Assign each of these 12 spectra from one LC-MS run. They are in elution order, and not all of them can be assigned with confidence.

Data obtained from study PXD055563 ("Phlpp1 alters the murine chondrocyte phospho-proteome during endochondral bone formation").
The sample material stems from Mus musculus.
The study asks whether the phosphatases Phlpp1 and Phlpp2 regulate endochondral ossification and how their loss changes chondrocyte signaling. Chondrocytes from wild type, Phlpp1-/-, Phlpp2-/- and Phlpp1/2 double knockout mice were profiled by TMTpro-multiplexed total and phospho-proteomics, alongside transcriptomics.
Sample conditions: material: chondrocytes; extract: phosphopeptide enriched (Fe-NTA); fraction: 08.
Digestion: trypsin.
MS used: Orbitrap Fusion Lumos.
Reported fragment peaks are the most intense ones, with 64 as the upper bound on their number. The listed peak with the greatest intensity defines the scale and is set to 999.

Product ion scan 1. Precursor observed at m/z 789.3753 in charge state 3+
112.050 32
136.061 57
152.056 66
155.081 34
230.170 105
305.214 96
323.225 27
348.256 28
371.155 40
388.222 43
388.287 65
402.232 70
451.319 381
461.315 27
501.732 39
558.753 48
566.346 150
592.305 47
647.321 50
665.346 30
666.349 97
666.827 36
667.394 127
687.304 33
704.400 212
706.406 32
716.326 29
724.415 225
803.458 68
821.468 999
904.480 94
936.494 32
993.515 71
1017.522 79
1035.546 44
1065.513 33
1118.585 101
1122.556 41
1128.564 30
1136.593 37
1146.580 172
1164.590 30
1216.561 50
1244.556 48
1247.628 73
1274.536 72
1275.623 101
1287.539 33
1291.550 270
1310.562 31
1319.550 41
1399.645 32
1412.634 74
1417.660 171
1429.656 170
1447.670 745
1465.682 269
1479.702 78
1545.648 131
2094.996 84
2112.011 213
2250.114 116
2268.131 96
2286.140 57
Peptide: [TMTpro]-RSSS[Phospho]AENQEGDPGTDK[TMTpro]
How sure: 50%
Alternative assignments: [TMTpro]-RSS[Phospho]SAENQEGDPGTDK[TMTpro], probability 25%; [TMTpro]-RS[Phospho]SSAENQEGDPGTDK[TMTpro], probability 20%
Neutral mass: 2365.104 Da
Fragment ions for the leading candidate: 155.081 -> PG internal, 305.214 -> intact tag, 371.155 -> DPGT internal, 388.222 -> b5-98(2+), 402.232 -> y5-18(2+), 451.319 -> y1, 461.315 -> b1, 501.732 -> b6(2+), 558.753 -> b7(2+), 566.346 -> y2, 666.827 -> b10-98(2+), 667.394 -> y3, 687.304 -> b9(2+), 704.400 -> b4-98, 706.406 -> y4-18, 724.415 -> y4, 803.458 -> y5-18, 821.468 -> y5, 904.480 -> b6-98, 936.494 -> y6, 993.515 -> y7, 1122.556 -> y8, 1146.580 -> b8-98, 1216.561 -> a8, 1244.556 -> b8, 1275.623 -> b9-98, 1447.670 -> b11-98, 1545.648 -> b11

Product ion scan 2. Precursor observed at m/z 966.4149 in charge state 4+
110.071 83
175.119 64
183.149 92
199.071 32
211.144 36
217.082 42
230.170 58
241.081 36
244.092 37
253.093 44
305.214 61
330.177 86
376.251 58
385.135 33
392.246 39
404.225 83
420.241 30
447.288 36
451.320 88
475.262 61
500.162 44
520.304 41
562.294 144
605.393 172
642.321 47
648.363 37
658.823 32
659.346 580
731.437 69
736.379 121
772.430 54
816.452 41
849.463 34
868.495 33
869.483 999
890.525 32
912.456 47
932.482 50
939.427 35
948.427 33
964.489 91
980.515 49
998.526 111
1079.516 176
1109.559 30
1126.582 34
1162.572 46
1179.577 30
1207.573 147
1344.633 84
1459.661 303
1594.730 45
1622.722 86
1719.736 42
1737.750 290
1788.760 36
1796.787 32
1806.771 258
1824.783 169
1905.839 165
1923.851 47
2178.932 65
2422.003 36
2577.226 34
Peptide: [TMTpro]-SQSELDDQHDYDSVAS[Phospho]DEDTDQEPLPSAGATR
How sure: 80%
Alternative assignments: [TMTpro]-SQSELDDQHDYDSVASDEDT[Phospho]DQEPLPSAGATR, probability 15%
Neutral mass: 3861.630 Da
Fragment ions for the leading candidate: 110.071 -> immonium H, 175.119 -> y1, 183.149 -> PL-28 internal, 199.071 -> SE-18 internal, 211.144 -> PL internal, 217.082 -> SE internal, 244.092 -> DQ internal, 253.093 -> HD internal, 305.214 -> intact tag, 330.177 -> y7(2+), 392.246 -> b1, 404.225 -> y4, 475.262 -> y5, 520.304 -> b2, 562.294 -> y6, 642.321 -> y7-17, 659.346 -> y7, 736.379 -> b4, 772.430 -> y8, 849.463 -> b5, 869.483 -> y9, 964.489 -> b6, 980.515 -> y10-18, 998.526 -> y10, 1079.516 -> b7, 1109.559 -> y11-17, 1126.582 -> y11, 1179.577 -> a8, 1207.573 -> b8, 1344.633 -> b9, 1459.661 -> b10, 1594.730 -> a11, 1622.722 -> b11, 1719.736 -> b12-18, 1737.750 -> b12, 1796.787 -> a13, 1806.771 -> b13-18, 1824.783 -> b13, 1905.839 -> b14-18, 1923.851 -> b14, 2178.932 -> b17-98

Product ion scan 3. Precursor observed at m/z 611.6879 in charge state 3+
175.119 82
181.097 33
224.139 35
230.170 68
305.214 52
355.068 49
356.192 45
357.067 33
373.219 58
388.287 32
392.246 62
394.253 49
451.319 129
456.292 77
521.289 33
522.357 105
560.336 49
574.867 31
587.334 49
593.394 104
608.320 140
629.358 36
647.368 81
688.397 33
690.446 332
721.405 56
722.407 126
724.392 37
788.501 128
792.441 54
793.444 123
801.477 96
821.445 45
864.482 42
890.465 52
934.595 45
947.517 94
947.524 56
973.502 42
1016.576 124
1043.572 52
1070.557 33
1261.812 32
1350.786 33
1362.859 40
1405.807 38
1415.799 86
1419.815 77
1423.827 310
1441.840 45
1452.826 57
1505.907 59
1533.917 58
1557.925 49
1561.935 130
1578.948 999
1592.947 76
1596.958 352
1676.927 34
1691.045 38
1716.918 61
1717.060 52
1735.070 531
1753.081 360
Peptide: [TMTpro]-QK[TMTpro]S[Phospho]LTLTPTR
How sure: 90%
Alternative assignments: none in contention
Molecular formula: C65[13C]14H140N17[15N]4O25P
Share of listed intensity explained: 11%
Neutral mass: 1832.042 Da
Fragment ions: 175.119 -> y1, 305.214 -> intact tag, 356.192 -> y3-17, 373.219 -> y3, 392.246 -> y7-18(2+), 574.867 -> b5-98(2+), 688.397 -> y6, 722.407 -> b7-17(2+), 801.477 -> y7, 821.445 -> b9-17(2+), 934.595 -> b3-98, 1261.812 -> b6-98, 1362.859 -> b7-98

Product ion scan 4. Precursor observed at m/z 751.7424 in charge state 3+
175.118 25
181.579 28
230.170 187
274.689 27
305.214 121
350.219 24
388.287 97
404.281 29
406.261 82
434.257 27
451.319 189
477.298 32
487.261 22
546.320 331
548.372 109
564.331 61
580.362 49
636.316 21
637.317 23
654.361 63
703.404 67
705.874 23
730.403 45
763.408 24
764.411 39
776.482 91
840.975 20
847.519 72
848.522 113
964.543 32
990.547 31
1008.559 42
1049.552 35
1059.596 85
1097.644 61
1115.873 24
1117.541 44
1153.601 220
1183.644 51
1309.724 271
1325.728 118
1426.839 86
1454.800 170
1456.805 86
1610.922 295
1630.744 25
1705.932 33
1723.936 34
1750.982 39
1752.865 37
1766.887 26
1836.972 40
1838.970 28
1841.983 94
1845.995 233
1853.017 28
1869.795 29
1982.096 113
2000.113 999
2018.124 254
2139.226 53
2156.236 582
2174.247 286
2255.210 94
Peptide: [TMTpro]-TASPS[Phospho]PLRPDAPVEK[TMTpro]
How sure: 95%
Alternative assignments: [TMTpro]-TAS[Phospho]PSPLRPDAPVEK[TMTpro], probability 5%
Molecular formula: C84[13C]14H164N21[15N]4O32P
Share of listed intensity explained: 17%
Neutral mass: 2252.205 Da
Fragment ions for the leading candidate: 305.214 -> intact tag, 406.261 -> b1, 451.319 -> y1, 477.298 -> b2, 546.320 -> b3-18, 564.331 -> b3, 580.362 -> y2, 730.403 -> b5-98, 776.482 -> y4, 847.519 -> y5, 1059.596 -> y7

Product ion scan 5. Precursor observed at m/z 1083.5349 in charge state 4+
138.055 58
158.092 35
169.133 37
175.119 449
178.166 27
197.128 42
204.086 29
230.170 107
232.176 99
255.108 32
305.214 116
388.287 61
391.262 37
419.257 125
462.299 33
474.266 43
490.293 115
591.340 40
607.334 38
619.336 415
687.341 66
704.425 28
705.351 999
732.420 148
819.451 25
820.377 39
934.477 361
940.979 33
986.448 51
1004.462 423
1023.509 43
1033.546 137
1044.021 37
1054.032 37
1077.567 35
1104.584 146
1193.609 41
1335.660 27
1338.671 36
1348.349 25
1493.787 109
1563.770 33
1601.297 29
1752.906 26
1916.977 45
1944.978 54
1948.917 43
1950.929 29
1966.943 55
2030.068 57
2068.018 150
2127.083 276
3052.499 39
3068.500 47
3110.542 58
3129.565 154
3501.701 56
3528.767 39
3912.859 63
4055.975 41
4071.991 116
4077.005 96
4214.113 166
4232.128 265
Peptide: [TMTpro]-NAEISDVAPVEETRELS[Phospho]PEQSTAGK[TMTpro]PSDGSSALDR
How sure: 98%
Alternative assignments: none in contention
Molecular formula: C165[13C]14H295N46[15N]4O71P
Share of listed intensity explained: 71%
Neutral mass: 4330.110 Da
Fragment ions: 158.092 -> y1-17, 169.133 -> PV-28 internal, 175.119 -> y1, 197.128 -> PV internal, 305.214 -> intact tag, 391.262 -> a1, 419.257 -> b1, 462.299 -> a2, 474.266 -> y4, 490.293 -> b2, 591.340 -> a3, 619.336 -> b3, 687.341 -> y7-18, 704.425 -> a4, 705.351 -> y7, 732.420 -> b4, 819.451 -> b5, 820.377 -> y8, 934.477 -> b6, 940.979 -> y16(2+), 986.448 -> y10-18, 1004.462 -> y10, 1033.546 -> b7, 1054.032 -> y18(2+), 1104.584 -> b8, 1493.787 -> y12, 1752.906 -> y15, 1916.977 -> a15, 1944.978 -> b15, 2127.083 -> b17-98, 3129.565 -> y27-98, 3501.701 -> y31-98, 3528.767 -> b28-98, 3912.859 -> y34

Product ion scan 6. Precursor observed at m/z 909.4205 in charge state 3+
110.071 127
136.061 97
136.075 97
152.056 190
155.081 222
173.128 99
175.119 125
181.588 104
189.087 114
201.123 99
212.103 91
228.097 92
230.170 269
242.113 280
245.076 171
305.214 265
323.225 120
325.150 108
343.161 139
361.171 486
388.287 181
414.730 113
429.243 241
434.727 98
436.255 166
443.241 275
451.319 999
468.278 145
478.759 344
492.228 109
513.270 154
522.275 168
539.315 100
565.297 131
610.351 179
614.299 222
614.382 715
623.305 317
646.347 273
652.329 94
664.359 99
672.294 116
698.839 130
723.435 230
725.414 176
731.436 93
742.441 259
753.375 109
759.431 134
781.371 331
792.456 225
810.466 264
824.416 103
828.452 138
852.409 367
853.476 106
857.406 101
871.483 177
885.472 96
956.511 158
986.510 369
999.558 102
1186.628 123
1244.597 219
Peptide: [TMTpro]-TGS[Phospho]NIS[Phospho]GASSDVSLDEQYK[TMTpro]
How sure: 65%
Alternative assignments: [TMTpro]-T[Phospho]GSNIS[Phospho]GASSDVSLDEQYK[TMTpro], probability 15%; anything else, probability 20%
Neutral mass: 2725.240 Da
Fragment ions for the leading candidate: 136.075 -> immonium Y, 305.214 -> intact tag, 451.319 -> y1, 614.382 -> y2, 646.347 -> b4-98, 725.414 -> y3-17, 742.441 -> y3, 759.431 -> b5-98, 853.476 -> y4-18, 857.406 -> b5, 871.483 -> y4, 986.510 -> y5, 1186.628 -> y7

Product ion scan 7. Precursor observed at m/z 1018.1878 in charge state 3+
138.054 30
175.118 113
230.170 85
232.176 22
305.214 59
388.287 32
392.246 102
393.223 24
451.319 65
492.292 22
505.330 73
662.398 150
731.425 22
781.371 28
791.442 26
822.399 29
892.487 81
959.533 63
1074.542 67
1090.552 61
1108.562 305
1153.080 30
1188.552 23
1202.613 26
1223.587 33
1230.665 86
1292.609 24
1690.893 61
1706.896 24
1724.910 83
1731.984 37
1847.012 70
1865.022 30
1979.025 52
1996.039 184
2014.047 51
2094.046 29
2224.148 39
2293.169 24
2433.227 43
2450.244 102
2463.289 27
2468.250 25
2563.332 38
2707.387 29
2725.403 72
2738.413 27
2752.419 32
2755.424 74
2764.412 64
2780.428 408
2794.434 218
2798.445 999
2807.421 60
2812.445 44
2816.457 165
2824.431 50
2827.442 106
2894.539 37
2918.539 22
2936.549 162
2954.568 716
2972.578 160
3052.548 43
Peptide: [TMTpro]-SLPELDRDK[TMTpro]S[Phospho]DSETEGLVFAR
How sure: 98%
Alternative assignments: none in contention
Molecular formula: C116[13C]14H213N30[15N]4O47P
Share of listed intensity explained: 31%
Neutral mass: 3051.542 Da
Fragment ions: 175.118 -> y1, 305.214 -> intact tag, 392.246 -> b1, 393.223 -> y3, 492.292 -> y4, 505.330 -> b2, 662.398 -> y6, 731.425 -> b4, 791.442 -> y7, 892.487 -> y8, 959.533 -> b6, 1090.552 -> y10-18, 1108.562 -> y10, 1223.587 -> y11, 1230.665 -> b8, 1292.609 -> y12-98, 1724.910 -> y13-98, 1731.984 -> b10-98, 1847.012 -> b11-98, 1996.039 -> y15-98, 2224.148 -> y17-98, 2293.169 -> b15-98, 2450.244 -> y19-98, 2463.289 -> b17-98, 2563.332 -> y20-98, 3052.548 -> p

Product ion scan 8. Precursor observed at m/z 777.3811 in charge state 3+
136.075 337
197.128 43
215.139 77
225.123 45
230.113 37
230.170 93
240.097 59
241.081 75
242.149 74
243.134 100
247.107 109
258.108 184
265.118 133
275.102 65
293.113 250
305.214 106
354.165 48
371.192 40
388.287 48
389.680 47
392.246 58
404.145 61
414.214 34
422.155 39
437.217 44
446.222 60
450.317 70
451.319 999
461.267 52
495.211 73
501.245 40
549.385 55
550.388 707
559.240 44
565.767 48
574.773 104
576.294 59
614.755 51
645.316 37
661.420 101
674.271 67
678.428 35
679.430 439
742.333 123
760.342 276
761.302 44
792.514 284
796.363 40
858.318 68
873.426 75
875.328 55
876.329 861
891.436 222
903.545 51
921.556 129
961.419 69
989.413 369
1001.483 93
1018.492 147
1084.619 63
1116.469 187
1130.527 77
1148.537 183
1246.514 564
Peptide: [TMTpro]-SS[Phospho]DSDLQEYELEVK[TMTpro]
How sure: 95%
Alternative assignments: none in contention
Molecular formula: C85[13C]14H159N18[15N]4O39P
Share of listed intensity explained: 76%
Neutral mass: 2329.121 Da
Fragment ions: 136.075 -> immonium Y, 215.139 -> EL-28 internal, 225.123 -> EL-18 internal, 230.113 -> QE-28 internal, 240.097 -> QE-18 internal, 242.149 -> LQ internal, 243.134 -> EL internal, 258.108 -> QE internal, 265.118 -> EY-28 internal, 275.102 -> EY-18 internal, 293.113 -> EY internal, 305.214 -> intact tag, 371.192 -> LQE internal, 392.246 -> b1, 404.145 -> EYE-18 internal, 422.155 -> EYE internal, 451.319 -> y1, 461.267 -> b2-98, 550.388 -> y2, 559.240 -> b2, 576.294 -> b3-98, 661.420 -> y3-18, 674.271 -> b3, 679.430 -> y3, 761.302 -> b4, 792.514 -> y4, 858.318 -> b5-18, 876.329 -> b5, 891.436 -> b6-98, 903.545 -> y5-18, 921.556 -> y5, 961.419 -> a6, 989.413 -> b6, 1084.619 -> y6, 1148.537 -> b8-98, 1246.514 -> b8

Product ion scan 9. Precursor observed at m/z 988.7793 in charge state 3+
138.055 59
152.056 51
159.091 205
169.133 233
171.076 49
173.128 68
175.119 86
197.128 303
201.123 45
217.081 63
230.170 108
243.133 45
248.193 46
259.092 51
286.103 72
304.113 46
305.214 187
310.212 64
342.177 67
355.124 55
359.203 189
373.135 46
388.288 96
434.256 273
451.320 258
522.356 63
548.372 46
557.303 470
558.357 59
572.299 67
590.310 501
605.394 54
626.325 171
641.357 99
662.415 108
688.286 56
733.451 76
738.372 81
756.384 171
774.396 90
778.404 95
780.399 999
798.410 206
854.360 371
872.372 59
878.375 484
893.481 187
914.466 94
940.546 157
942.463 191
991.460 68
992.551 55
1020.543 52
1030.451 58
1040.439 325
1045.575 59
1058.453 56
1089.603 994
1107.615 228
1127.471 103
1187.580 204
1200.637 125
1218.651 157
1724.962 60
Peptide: [TMTpro]-ESS[Phospho]PSWSTDSSLEPVLPGS[Phospho]PTPSR
How sure: 75%
Alternative assignments: [TMTpro]-ES[Phospho]SPSWSTDSSLEPVLPGS[Phospho]PTPSR, probability 25%
Neutral mass: 2963.316 Da
Fragment ions for the leading candidate: 159.091 -> immonium W, 169.133 -> PV-28 internal, 173.128 -> SL-28 internal, 175.119 -> y1, 197.128 -> PV internal, 201.123 -> SL internal, 217.081 -> TD internal, 243.133 -> LE internal, 286.103 -> STD-18 internal, 304.113 -> STD internal, 305.214 -> intact tag, 310.212 -> PVL internal, 342.177 -> y3-17, 359.203 -> y3, 434.256 -> b1, 557.303 -> y5, 590.310 -> b3-98, 626.325 -> y6-98, 688.286 -> b3, 774.396 -> b5-98, 780.399 -> y8-98, 854.360 -> b5-18, 872.372 -> b5, 878.375 -> y8, 893.481 -> y9-98, 991.460 -> y9, 992.551 -> y10-98, 1030.451 -> a6, 1040.439 -> b6-18, 1058.453 -> b6, 1089.603 -> y11-98, 1127.471 -> b7-18, 1187.580 -> y11, 1218.651 -> y12-98

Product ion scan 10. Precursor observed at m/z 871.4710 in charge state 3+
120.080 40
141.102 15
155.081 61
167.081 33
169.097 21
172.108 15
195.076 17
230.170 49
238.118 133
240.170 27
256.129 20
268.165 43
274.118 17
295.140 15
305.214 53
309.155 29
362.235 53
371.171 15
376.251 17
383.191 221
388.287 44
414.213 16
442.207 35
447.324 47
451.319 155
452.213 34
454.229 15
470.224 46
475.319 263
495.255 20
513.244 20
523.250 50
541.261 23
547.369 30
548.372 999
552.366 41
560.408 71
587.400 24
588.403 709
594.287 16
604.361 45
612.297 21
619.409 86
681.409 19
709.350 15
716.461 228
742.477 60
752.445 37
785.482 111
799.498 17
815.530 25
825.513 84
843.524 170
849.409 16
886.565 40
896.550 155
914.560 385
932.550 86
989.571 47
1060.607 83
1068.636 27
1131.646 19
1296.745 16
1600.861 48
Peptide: [TMTpro]-GLLPGTAPGLDSAAGFS[Phospho]PAPK[TMTpro]
How sure: 99%
Alternative assignments: none in contention
Molecular formula: C103[13C]14H189N24[15N]4O36P
Share of listed intensity explained: 86%
Neutral mass: 2611.391 Da
Fragment ions: 120.080 -> immonium F, 141.102 -> AP-28 internal, 155.081 -> PG internal, 169.097 -> AP internal, 238.118 -> PGT-18 internal, 256.129 -> PGT internal, 268.165 -> LPG internal, 305.214 -> intact tag, 362.235 -> b1, 383.191 -> PGLD internal, 447.324 -> a2, 451.319 -> y1, 470.224 -> PGLDS internal, 475.319 -> b2, 541.261 -> PGLDSA internal, 548.372 -> y2, 560.408 -> a3, 588.403 -> b3, 619.409 -> y3, 716.461 -> y4, 742.477 -> b5, 785.482 -> y5-98, 815.530 -> a6, 825.513 -> b6-18, 843.524 -> b6, 886.565 -> a7, 896.550 -> b7-18, 914.560 -> b7, 932.550 -> y6-98, 989.571 -> y7-98, 1060.607 -> y8-98, 1068.636 -> b9, 1131.646 -> y9-98, 1296.745 -> b11, 1600.861 -> y14-98

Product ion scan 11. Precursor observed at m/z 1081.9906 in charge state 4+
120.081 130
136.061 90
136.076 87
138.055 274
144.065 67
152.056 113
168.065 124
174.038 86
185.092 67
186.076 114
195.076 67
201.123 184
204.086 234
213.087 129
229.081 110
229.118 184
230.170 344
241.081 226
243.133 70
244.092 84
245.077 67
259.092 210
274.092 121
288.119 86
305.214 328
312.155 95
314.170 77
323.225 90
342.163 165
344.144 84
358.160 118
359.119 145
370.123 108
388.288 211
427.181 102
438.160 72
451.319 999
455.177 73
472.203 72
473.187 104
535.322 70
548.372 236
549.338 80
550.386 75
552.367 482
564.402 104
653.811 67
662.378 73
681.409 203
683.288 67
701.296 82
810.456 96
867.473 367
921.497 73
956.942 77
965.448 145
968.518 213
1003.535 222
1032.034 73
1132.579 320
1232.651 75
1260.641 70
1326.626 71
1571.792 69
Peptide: [Acetyl]-ADIDNK[TMTpro]EQS[Phospho]ELDQDLEDVEEVEEEETGEETK[TMTpro]
How sure: 90%
Alternative assignments: none in contention
Molecular formula: C163[13C]14H281N38[15N]4O80P
Share of listed intensity explained: 48%
Neutral mass: 4323.933 Da
Fragment ions: 229.081 -> b2, 288.119 -> ETG internal, 305.214 -> intact tag, 314.170 -> a3, 342.163 -> b3, 344.144 -> DID internal, 358.160 -> ELD internal, 359.119 -> DQD internal, 451.319 -> y1, 472.203 -> LDQD internal, 473.187 -> DLED internal, 552.367 -> y2, 662.378 -> DNK[TMTpro] internal, 681.409 -> y3, 810.456 -> y4, 867.473 -> y5, 965.448 -> b14-98(2+), 968.518 -> y6, 1003.535 -> b6, 1132.579 -> b7, 1260.641 -> b8, 1571.792 -> b11-98

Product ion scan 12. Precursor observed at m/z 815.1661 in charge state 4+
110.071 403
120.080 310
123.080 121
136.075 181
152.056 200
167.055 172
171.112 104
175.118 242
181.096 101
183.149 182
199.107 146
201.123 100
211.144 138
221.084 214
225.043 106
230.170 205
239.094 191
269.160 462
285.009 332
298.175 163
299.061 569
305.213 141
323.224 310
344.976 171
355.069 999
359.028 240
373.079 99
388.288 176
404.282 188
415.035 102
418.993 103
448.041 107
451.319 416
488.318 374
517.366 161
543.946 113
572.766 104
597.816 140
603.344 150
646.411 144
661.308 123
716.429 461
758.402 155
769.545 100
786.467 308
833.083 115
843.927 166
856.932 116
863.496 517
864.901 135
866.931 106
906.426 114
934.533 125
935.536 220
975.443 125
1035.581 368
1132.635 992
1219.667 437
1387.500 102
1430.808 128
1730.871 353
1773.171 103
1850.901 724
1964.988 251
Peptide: [TMTpro]-VLEAS[Phospho]PGRPSSM[Oxidation]DTPLSPTAFIDSILR
How sure: 95%
Alternative assignments: none in contention
Molecular formula: C133[13C]7H231N34[15N]2O48PS
Share of listed intensity explained: 37%
Neutral mass: 3256.635 Da
Fragment ions: 120.080 -> immonium F, 175.118 -> y1, 298.175 -> PLS internal, 305.213 -> intact tag, 404.282 -> b1, 488.318 -> y4, 517.366 -> b2, 597.816 -> b8(2+), 603.344 -> y5, 646.411 -> b3, 716.429 -> y6, 786.467 -> b5-98, 863.496 -> y7, 934.533 -> y8, 1035.581 -> y9, 1132.635 -> y10, 1219.667 -> y11, 1730.871 -> b14-98